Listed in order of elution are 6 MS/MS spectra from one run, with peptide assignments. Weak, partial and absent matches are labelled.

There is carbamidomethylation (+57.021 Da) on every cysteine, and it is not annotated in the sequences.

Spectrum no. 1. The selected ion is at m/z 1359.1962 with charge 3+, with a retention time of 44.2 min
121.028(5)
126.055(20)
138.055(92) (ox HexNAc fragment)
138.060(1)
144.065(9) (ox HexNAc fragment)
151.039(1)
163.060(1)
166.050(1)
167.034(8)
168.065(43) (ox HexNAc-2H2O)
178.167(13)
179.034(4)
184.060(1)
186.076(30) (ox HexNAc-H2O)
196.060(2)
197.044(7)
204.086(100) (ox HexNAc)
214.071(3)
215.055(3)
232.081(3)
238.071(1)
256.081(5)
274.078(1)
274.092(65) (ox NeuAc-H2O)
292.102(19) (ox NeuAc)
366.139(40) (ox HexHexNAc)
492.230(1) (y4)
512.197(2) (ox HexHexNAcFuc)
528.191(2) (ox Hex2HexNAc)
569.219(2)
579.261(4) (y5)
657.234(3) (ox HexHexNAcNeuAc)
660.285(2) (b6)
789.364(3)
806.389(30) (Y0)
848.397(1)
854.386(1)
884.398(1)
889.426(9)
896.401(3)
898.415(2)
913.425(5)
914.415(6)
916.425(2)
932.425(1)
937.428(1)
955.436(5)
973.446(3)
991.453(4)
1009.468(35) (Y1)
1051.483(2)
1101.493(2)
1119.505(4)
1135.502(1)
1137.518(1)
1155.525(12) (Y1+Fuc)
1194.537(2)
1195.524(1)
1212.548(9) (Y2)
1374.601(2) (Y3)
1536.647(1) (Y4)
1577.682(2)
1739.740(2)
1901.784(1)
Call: NISSEEK, glycosylated (about 3268 Da of glycan, composition uncertain), taking the precursor as the M+1 isotope peak [good]

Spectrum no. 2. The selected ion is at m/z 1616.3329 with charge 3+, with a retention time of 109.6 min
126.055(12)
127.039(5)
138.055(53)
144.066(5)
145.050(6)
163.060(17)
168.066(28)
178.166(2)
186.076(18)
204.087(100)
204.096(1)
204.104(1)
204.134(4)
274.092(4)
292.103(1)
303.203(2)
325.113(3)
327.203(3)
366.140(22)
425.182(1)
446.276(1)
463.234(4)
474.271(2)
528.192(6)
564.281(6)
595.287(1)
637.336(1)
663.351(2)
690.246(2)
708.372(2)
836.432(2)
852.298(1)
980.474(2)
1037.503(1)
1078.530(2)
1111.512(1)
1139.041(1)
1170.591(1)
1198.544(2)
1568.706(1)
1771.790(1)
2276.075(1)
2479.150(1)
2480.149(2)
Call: no peptide assigned

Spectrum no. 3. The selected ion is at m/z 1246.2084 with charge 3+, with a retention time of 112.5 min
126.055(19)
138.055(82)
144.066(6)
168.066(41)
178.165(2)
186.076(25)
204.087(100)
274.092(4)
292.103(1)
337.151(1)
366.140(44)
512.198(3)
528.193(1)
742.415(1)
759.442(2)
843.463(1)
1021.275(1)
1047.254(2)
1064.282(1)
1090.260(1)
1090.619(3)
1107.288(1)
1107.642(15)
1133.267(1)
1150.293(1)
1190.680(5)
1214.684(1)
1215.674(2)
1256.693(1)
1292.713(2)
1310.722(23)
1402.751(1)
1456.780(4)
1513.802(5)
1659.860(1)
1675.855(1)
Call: unknown

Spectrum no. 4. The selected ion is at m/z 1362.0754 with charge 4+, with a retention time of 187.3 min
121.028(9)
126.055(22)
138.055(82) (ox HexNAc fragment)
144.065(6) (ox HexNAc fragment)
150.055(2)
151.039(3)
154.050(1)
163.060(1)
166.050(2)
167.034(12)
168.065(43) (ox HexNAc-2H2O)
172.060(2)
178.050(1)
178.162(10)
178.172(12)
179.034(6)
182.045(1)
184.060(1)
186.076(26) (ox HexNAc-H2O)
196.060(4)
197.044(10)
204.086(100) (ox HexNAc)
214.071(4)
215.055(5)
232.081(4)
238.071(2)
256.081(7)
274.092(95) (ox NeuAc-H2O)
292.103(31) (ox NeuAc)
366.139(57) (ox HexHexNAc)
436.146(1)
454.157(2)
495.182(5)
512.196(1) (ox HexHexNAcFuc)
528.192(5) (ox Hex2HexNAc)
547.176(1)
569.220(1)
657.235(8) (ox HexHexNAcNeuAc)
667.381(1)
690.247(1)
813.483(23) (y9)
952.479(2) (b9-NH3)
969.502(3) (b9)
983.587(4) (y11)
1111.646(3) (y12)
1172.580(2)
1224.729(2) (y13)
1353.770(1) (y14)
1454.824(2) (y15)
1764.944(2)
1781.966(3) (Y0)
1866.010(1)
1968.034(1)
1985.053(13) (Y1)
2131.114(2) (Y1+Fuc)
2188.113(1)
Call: NN(HexNAc6Hex7Fuc1NeuAc4)VTEIQGIPGAASGLIK [good]
PTMs: an N-glycan of composition HexNAc6Hex7Fuc1NeuAc4 on N2

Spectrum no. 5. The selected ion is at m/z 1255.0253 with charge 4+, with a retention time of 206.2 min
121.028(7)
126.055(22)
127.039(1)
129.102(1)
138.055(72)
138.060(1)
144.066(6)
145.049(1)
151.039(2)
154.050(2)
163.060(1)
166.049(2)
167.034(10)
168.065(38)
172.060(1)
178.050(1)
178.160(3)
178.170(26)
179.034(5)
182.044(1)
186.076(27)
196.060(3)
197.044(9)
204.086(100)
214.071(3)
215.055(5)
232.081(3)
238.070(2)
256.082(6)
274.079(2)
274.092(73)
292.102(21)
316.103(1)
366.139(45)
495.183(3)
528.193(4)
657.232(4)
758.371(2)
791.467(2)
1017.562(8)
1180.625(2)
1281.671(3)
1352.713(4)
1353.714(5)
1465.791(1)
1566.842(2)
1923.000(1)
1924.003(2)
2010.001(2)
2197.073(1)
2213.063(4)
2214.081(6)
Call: unknown

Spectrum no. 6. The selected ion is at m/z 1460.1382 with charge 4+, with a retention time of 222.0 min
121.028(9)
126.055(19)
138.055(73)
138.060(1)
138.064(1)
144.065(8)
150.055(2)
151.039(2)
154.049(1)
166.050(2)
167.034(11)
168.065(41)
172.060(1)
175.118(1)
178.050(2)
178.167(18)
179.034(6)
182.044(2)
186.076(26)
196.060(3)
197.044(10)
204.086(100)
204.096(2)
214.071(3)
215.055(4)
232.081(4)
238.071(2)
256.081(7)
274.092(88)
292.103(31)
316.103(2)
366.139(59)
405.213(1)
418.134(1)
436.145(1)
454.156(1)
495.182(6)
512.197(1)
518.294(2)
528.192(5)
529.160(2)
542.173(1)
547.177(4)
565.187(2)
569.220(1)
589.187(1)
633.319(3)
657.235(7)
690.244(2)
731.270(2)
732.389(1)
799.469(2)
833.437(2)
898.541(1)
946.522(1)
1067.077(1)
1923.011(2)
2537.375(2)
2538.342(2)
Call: no confident match

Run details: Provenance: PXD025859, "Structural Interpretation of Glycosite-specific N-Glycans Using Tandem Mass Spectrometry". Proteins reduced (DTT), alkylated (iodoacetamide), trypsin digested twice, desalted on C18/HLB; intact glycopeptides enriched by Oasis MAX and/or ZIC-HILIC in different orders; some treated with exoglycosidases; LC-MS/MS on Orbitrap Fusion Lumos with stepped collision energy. The sample: organism: Mus musculus; material: brain; treatment: untreated; extract: C18 desalting, MAX then HILIC glycopeptide enrichment. Protein cleavage by trypsin. MS2 spectra: HCD, acquired on Orbitrap Fusion Lumos.